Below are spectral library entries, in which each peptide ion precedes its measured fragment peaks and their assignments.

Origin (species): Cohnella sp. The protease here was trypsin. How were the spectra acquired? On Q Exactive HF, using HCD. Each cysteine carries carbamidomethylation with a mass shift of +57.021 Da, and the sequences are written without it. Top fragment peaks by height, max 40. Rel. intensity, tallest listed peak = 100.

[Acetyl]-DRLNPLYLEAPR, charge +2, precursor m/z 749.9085
(101.072 20)
(102.056 22) = imm E
(104.053 9)
(110.072 17)
(120.081 38)
(129.103 31)
(130.086 14)
(136.076 38) = imm Y
(147.113 20)
(159.092 14)
(160.043 9)
(167.082 9)
(173.129 11)
(175.120 28) = y(1)
(178.054 23)
(185.166 9)
(197.129 9)
(201.124 15)
(210.026 18)
(226.119 9)
(255.110 11)
(255.146 16) = y(2)-NH3
(272.172 11) = y(2)
(273.120 10)
(303.496 12)
(303.538 10)
(343.209 32) = y(3)
(532.261 10)
(585.344 9) = y(5)
(671.387 100) = y(11)²⁺
(720.385 13)
(731.367 20) = y(6)-NH3
(732.349 20)
(740.907 47) = p-H2O²⁺
(777.386 8)
(947.487 10)
(958.546 19) = y(8)
(961.500 9)
(1156.604 20) = b(9)
(1185.670 9) = y(10)
Probability correct: 0.85